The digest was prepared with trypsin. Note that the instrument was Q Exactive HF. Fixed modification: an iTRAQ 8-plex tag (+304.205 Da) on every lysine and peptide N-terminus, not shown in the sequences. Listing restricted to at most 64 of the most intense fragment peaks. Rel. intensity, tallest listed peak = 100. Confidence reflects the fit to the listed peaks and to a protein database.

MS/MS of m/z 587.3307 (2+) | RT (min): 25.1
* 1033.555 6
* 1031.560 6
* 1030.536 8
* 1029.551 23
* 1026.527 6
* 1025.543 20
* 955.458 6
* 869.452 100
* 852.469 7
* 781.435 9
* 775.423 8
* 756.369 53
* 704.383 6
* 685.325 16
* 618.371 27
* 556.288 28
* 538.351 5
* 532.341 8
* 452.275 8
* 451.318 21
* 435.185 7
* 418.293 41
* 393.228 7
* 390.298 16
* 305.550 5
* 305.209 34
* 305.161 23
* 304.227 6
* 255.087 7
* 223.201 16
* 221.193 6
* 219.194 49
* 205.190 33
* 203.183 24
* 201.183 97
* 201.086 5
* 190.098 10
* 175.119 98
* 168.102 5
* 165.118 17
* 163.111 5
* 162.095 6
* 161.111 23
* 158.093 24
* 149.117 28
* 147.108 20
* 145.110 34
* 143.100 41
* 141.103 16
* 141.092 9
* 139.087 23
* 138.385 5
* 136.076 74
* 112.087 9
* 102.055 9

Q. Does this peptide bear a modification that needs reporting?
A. Modifications to report: none.

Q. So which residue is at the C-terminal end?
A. Arginine [R].

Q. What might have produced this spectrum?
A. IAEYAFR, 0.99

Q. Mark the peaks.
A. 175.119 [y1 +R], 393.228 [y3 +AF], 556.288 [y4 +Y], 685.325 [y5 +E], 756.369 [y6 +A], 418.293 [b1 +I], 618.371 [b3 +AE], 781.435 [b4 +Y], 852.469 [b5 +A], 158.093 [y1-NH3], 305.161 [y2-NH3], 390.298 [a1], 435.185 [internal-AEYA], 102.055 [imm(E)], 112.087 [imm(R-NH3)], 136.076 [imm(Y)], 305.209 [whole tag]

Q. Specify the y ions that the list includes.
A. y1, y3, y4, y5 and y6.